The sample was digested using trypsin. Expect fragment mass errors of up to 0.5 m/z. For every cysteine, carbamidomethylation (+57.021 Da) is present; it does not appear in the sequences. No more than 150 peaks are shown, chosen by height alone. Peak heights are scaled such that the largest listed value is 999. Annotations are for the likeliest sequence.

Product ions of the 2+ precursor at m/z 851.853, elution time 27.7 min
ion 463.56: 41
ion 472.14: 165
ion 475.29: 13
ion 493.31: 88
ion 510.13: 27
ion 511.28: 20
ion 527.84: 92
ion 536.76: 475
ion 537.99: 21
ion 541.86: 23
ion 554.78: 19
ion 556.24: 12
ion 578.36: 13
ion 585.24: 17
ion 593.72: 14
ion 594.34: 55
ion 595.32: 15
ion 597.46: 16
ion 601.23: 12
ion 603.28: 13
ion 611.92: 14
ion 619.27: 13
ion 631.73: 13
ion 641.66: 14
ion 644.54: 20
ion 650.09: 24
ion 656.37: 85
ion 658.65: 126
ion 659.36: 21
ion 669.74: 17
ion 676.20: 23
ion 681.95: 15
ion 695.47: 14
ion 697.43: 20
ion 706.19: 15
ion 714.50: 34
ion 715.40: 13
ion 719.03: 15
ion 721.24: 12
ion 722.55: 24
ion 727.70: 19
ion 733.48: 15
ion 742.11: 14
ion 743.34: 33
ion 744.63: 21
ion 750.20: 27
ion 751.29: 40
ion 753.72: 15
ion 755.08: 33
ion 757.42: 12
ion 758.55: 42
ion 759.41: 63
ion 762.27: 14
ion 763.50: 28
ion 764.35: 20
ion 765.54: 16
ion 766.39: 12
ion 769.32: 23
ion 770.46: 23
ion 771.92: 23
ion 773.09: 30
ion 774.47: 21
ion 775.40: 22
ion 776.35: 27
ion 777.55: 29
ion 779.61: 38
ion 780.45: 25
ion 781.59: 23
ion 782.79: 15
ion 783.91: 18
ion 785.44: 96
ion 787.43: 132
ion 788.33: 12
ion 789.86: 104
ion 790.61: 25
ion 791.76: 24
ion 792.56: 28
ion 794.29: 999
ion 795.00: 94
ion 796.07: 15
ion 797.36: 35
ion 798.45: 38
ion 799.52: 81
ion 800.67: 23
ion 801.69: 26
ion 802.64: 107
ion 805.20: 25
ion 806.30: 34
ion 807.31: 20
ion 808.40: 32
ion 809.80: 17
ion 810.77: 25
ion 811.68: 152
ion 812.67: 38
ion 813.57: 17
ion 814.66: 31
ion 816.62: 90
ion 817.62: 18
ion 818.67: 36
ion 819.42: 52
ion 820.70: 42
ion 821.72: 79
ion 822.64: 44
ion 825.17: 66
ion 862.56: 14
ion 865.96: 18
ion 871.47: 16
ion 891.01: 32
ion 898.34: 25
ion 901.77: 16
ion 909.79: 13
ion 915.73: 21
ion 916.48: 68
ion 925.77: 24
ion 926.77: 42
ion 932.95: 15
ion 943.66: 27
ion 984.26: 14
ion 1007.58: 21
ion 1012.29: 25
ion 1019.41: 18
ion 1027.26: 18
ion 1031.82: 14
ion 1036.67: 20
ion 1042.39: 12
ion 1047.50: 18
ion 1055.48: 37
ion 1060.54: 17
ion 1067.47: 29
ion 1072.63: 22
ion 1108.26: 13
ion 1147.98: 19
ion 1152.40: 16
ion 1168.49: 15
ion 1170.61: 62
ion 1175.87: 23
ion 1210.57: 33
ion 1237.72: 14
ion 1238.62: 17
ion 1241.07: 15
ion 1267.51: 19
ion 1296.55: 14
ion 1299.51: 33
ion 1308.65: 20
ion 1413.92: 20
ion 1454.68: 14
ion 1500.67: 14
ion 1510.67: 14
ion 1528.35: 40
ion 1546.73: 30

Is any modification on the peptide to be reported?
No, nothing to report.

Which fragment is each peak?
{"493.31": "y5", "656.37": "y6", "787.43": "y7", "943.66": "y8", "472.14": "y8^2+", "1072.63": "y9", "536.76": "y9^2+", "658.65": "y11^2+", "794.29": "y14^2+", "916.48": "b8", "1210.57": "b10", "769.32": "y7-H2O", "770.46": "y7-NH3", "1055.48": "y9-NH3", "527.84": "y9-H2O^2+", "1170.61": "y10-NH3", "785.44": "y14-H2O^2+", "898.34": "b8-H2O", "788.33": "y7 iso1"}

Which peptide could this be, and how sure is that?
  DAAEEDERMYGSSSR (confidence 99%)